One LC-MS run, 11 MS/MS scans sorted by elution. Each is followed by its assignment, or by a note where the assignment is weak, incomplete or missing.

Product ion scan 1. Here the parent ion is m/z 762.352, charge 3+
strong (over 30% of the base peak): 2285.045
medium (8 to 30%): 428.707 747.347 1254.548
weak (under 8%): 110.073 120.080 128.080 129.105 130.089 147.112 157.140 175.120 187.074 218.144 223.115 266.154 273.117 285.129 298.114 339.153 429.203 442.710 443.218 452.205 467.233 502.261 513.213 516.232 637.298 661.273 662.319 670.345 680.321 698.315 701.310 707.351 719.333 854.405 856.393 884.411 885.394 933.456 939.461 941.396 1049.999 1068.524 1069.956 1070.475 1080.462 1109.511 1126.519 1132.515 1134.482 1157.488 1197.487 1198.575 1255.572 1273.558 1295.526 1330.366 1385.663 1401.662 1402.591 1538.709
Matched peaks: imm H (110.073), imm F (120.080), y1-NH3 (130.089), y1 (147.112), b2 (187.074), b8(2+) (442.710), b9(2+) (516.232), b7 (747.347), b8 (884.411), y7 (939.461), b16(2+) (941.396), y17(2+) (1049.999), y8 (1068.524), b18(2+) (1069.956), b10-H2O (1070.475), y11 (1401.662), y12 (1538.709), parent (2285.045)
Candidate sequences:
  GESGRPYHFGEESYREWAK (confidence 0.90)
Intensity explained: 58%
Bonds covered: 8 of 18
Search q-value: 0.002
Neutral mass: 2284.034 Da
Specificity: one end was not made by the enzyme

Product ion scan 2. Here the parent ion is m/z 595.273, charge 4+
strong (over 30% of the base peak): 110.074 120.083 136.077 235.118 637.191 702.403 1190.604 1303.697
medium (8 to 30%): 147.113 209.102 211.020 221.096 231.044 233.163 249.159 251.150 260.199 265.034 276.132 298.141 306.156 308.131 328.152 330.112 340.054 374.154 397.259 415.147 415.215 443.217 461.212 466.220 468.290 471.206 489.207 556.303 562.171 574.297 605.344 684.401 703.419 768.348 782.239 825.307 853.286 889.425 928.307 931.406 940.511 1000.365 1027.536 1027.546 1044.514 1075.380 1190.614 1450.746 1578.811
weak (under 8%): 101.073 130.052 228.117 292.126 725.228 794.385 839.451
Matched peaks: imm H (110.074), imm F (120.083), imm Y (136.077), y1 (147.113), int(HA) (209.102), int(HP) (235.118), int(HI) (251.150), y2 (260.199), int(GAF) (276.132), int(YGA) (292.126), int(PHA) (306.156), y3 (397.259), int(HPHA) (443.217), y4 (468.290), int(YSTH) (489.207), y5 (605.344), b3 (637.191), y6 (702.403), b4-H2O (782.239), y7 (839.451), b6 (928.307), y8 (940.511), y9 (1027.546), b7 (1075.380), y10 (1190.604), y11 (1303.697), y12 (1450.746), y14 (1578.811)
Candidate sequences:
  DC(+305.07)LYGAFIYSTHPHAHIK (confidence 0.85)
Intensity explained: 63%
Bonds covered: 14 of 17
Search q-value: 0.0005
Neutral mass: 2377.063 Da

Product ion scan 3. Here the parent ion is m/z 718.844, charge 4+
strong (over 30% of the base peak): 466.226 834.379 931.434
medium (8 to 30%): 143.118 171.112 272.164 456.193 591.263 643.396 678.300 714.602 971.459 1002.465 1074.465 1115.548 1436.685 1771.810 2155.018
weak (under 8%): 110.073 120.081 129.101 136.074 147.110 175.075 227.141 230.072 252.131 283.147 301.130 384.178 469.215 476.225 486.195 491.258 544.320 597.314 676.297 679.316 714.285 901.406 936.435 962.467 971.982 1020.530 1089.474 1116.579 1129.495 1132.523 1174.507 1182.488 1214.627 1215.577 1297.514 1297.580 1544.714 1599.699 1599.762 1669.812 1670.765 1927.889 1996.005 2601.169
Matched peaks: y1-H2O (129.101), a2 (143.118), y1 (147.110), b2 (171.112), b3 (272.164), int(NW) (301.130), y9(2+) (466.226), int(PANW) (469.215), y4 (476.225), y5 (591.263), int(PANWK) (597.314), y6 (678.300), y8 (834.379), y23(3+) (901.406), y9 (931.434), b16-H2O(2+) (962.467), b16(2+) (971.459), y10 (1002.465), y11 (1115.548), b20-H2O(2+) (1132.523), y12 (1214.627), y22 (2601.169)
Candidate sequences:
  VATPANWKPGEC(+305.07)VVIAPGVSDEEAK (confidence 0.35)
Neutral mass: 2871.347 Da

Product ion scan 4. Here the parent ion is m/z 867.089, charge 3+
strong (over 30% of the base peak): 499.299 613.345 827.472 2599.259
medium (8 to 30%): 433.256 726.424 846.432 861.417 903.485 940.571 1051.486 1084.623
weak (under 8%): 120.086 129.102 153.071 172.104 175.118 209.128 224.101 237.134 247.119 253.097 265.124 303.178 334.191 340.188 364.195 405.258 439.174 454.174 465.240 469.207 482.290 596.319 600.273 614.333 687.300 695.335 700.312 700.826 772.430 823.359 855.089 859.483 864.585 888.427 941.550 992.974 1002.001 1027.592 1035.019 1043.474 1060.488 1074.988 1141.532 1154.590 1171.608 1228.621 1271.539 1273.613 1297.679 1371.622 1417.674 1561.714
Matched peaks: y1 (175.118), int(VH) (237.134), y2 (303.178), b3 (334.191), int(PEL) (340.188), a4 (405.258), b4 (433.256), y4 (499.299), y5-NH3 (596.319), y5 (613.345), y6 (726.424), b7 (772.430), y7 (827.472), b8 (859.483), parent-NH3(3+) (861.417), b20-H3PO4(2+) (888.427), y8 (940.571), b22-H3PO4(2+) (1002.001), y9 (1027.592), y22-H3PO4(2+) (1035.019), y22-H2O(2+) (1074.988), y10 (1084.623), b14-H3PO4 (1273.613), y13-H3PO4 (1297.679), b16-H3PO4 (1417.674), b18-H3PO4 (1561.714), parent (2599.259)
Candidate sequences:
  PVHVPELSSGGSGS(+79.97)GSGSLTLNPVQR (confidence 0.40)
  PVHVPELSSGGSGSGS(+79.97)GSLTLNPVQR (confidence 0.30)
  PVHVPELSSGGS(+79.97)GSGSGSLTLNPVQR (confidence 0.15)
  PVHVPELSS(+79.97)GGSGSGSGSLTLNPVQR (confidence 0.10)
Neutral mass: 2598.245 Da

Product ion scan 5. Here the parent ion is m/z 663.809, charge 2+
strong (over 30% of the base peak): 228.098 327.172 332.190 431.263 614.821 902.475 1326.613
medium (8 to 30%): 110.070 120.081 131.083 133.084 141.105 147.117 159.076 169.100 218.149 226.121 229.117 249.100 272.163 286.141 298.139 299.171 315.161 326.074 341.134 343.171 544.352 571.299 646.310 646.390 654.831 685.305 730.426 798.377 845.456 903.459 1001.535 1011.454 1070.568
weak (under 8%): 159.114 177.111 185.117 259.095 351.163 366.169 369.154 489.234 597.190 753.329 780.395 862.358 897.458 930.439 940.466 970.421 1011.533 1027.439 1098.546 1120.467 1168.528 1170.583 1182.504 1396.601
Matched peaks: a2 (131.083), b2 (159.076), y2 (218.149), b3-H3PO4 (228.098), y3-NH3 (315.161), b3 (326.074), b4-H3PO4 (327.172), y3 (332.190), y4 (431.263), y5 (544.352), y11-H3PO4(2+) (571.299), b6 (597.190), parent-H3PO4(2+) (614.821), b7-H3PO4 (685.305), y6 (730.426), b8-H3PO4 (798.377), y7 (845.456), b9-H3PO4 (897.458), y8 (902.475), y9 (1001.535), y10-H3PO4 (1070.568), y10 (1168.528), parent (1326.613)
Candidate sequences:
  SAS(+79.97)VGDWIVNAK (confidence 0.99)
Intensity explained: 62%
Bonds covered: 9 of 11
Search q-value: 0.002
Neutral mass: 1325.603 Da

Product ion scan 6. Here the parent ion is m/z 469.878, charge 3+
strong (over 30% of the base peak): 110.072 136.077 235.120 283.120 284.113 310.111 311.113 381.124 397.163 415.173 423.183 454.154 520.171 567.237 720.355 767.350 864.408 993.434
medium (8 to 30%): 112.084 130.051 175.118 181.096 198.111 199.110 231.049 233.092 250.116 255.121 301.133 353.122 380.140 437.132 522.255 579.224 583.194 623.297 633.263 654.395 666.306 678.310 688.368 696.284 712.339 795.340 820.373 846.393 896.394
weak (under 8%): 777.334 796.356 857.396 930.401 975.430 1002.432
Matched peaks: imm H (110.072), imm Y (136.077), y1 (175.118), a2 (250.116), b3-H2O (397.163), b3 (415.173), y2 (583.194), y3 (696.284), b6 (712.339), y4-H2O (777.334), y4 (795.340), y5 (896.394), y6-H2O (975.430), y6 (993.434)
Candidate sequences:
  NYHPTVIC(+305.07)R (confidence 0.90)
Intensity explained: 29%
Bonds covered: 6 of 8
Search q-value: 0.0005
Neutral mass: 1406.612 Da

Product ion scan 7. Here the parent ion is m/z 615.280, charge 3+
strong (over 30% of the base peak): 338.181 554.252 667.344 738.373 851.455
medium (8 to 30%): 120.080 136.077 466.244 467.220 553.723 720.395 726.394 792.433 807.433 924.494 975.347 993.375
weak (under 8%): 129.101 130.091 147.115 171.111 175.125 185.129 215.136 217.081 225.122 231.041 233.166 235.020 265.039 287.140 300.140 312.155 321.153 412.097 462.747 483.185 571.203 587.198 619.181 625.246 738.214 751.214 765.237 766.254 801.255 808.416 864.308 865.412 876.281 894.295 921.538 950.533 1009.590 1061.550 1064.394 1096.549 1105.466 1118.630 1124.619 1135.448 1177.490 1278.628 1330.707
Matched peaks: imm Y (136.077), int(LA) (185.129), a2 (215.136), int(SE) (217.081), b2-H2O (225.122), y2-NH3 (321.153), y2 (338.181), y3 (467.220), y4 (554.252), y5 (667.344), y6 (738.373), y7 (851.455), b5-H2O (876.281), b5 (894.295), y8 (950.533), b6-H2O (975.347), b6 (993.375), y9-NH3 (1061.550), b8 (1177.490)
Candidate sequences:
  ELC(+305.07)DQVLALSEYR (confidence 0.85)
Intensity explained: 58%
Bonds covered: 7 of 12
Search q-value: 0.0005
Neutral mass: 1842.818 Da

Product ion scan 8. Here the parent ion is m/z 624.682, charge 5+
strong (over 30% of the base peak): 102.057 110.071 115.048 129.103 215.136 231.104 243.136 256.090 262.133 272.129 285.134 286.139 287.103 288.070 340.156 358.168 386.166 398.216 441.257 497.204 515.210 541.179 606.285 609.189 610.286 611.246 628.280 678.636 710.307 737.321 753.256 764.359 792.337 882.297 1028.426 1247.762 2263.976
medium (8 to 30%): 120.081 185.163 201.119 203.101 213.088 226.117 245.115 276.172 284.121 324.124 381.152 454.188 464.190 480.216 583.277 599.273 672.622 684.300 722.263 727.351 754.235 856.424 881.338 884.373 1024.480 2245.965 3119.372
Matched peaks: imm H (110.071), imm F (120.081), y1-H2O (129.103), y2-NH3 (245.115), int(GVE) (286.139), b4 (287.103), int(GEGH) (381.152), b5 (386.166), int(FHL) (398.216), b6-H2O (497.204), b6 (515.210), b7-H2O (610.286), y15(3+) (678.636), b8 (727.351), y5 (882.297), y17-H2O (2245.965), y17 (2263.976), parent (3119.372)
Candidate sequences:
  GGDGVELVETEGEGHVFHLFKPDC(+305.07)DK (confidence 0.40)
Neutral mass: 3118.374 Da

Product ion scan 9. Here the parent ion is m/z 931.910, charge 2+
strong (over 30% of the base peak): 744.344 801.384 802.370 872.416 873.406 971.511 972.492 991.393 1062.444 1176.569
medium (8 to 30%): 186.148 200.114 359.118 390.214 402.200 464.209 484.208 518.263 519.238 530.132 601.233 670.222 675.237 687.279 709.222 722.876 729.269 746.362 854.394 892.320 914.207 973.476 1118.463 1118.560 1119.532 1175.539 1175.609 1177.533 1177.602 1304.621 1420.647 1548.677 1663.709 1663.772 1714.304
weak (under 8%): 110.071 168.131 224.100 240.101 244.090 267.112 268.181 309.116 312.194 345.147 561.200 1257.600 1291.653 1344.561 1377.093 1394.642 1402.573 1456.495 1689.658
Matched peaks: int(DQD) (359.118), y3 (390.214), b6-NH3 (670.222), y7 (802.370), y8 (873.406), y9 (972.492), b11 (1118.463), y10 (1119.532), y11 (1176.569), b13 (1344.561), y13 (1420.647), y14 (1548.677), y15 (1663.709)
Candidate sequences:
  AQDQDEGFVAGPEQ(+0.98)QSR (confidence 0.35)
  AQDQ(+0.98)DEGFVAGPEQQSR (confidence 0.20)
Neutral mass: 1861.805 Da

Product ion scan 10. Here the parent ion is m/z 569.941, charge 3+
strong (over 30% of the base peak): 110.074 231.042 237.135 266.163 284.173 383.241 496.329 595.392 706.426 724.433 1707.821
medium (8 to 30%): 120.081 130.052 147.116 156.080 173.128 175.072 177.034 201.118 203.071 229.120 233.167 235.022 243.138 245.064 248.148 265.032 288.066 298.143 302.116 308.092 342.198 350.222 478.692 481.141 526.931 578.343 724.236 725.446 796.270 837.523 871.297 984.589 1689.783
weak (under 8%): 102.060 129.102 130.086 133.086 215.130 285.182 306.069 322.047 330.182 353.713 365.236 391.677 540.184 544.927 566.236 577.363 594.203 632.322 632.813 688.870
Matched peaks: imm H (110.074), imm F (120.081), y1-H2O (129.102), y1-NH3 (130.086), y1 (147.116), a2 (175.072), int(EV) (229.120), int(VH) (237.135), y2-H2O (266.163), y2 (284.173), b3-H2O (298.143), int(IVH) (350.222), y6-H2O(2+) (353.713), y3 (383.241), y4 (496.329), y5 (595.392), y6-H2O (706.426), b4 (724.236), y6 (724.433), y7 (837.523), b5 (871.297), y8 (984.589), parent (1707.821)
Candidate sequences:
  DSLC(+305.07)FIEVIVHK (confidence 0.90)
Intensity explained: 60%
Bonds covered: 8 of 11
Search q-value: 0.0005
Neutral mass: 1706.801 Da

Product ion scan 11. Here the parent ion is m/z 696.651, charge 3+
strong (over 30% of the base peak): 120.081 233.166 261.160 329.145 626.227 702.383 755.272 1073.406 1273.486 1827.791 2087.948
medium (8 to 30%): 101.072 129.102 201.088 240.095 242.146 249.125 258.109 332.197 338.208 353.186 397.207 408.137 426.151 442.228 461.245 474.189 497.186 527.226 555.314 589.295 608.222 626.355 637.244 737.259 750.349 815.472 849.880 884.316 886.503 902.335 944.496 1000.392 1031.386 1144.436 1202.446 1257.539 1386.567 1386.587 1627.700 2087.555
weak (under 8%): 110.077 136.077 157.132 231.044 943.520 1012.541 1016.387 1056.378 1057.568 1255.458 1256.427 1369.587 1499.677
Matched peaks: imm Q (101.072), imm F (120.081), y1-H2O (129.102), int(AE) (201.088), a2 (233.166), int(EQ) (258.109), b2 (261.160), int(AEQ) (329.145), b3 (332.197), int(LAEQ) (442.228), b4 (461.245), b5 (589.295), y3-H2O (608.222), y3 (626.227), y9(2+) (637.244), b6 (702.383), y4-H2O (737.259), y4 (755.272), b7 (815.472), y5 (884.316), b8 (886.503), b9 (943.520), y6 (1031.386), b10 (1057.568), y8 (1202.446), y9-H2O (1255.458), y9 (1273.486), y10 (1386.567), y12 (1627.700), y14 (1827.791), parent (2087.948)
Candidate sequences:
  FLAEQLLAGNFEEAC(+305.07)K (confidence 0.90)
Intensity explained: 67%
Bonds covered: 12 of 15
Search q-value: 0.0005
Neutral mass: 2086.931 Da

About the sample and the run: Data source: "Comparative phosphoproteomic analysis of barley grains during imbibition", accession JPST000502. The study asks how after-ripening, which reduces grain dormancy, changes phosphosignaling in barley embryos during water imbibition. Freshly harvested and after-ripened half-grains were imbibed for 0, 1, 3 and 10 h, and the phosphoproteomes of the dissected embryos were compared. Conditions of this sample: organism: Hordeum vulgare; strain: Golden Promise; material: embryo; extract: phosphopeptide enrichment (HAMMOC, titania). The protein sample was treated with trypsin for digestion. Acquisition instrument: TripleTOF 5600.